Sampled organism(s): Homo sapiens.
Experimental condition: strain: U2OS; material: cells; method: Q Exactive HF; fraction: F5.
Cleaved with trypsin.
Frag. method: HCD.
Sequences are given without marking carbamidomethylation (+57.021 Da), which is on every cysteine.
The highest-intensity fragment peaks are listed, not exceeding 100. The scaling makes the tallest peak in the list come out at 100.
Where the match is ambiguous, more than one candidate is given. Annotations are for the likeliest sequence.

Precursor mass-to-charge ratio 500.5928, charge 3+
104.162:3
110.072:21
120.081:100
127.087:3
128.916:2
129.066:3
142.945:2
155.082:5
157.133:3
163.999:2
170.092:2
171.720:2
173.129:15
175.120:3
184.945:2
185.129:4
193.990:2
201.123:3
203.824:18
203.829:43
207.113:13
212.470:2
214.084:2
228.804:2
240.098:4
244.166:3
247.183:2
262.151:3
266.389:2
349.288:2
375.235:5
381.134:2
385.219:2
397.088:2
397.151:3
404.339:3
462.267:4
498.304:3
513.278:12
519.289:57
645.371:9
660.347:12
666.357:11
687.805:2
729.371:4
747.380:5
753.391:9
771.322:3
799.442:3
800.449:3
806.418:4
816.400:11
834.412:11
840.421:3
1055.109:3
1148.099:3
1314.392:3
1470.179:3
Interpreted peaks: y1 175.120 | y2 262.151 | y3 375.235 | y4 462.267 | y5 519.289 | y6 666.357 | y7 753.391 | y8 840.421 | b4 513.278 | b5 660.347 | b6 747.380 | b7 834.412 | b2-NH3++ 127.087 | b6-H2O 729.371 | b7-H2O 816.400 | a7 806.418 | int SI-CO 173.129 | int SI 201.123 | imm F 120.081
Proposed sequence: LRNEFSSFGSISR [0.99]
PTMs: none
Matched intensity: 58%
Protein's organism: Homo sapiens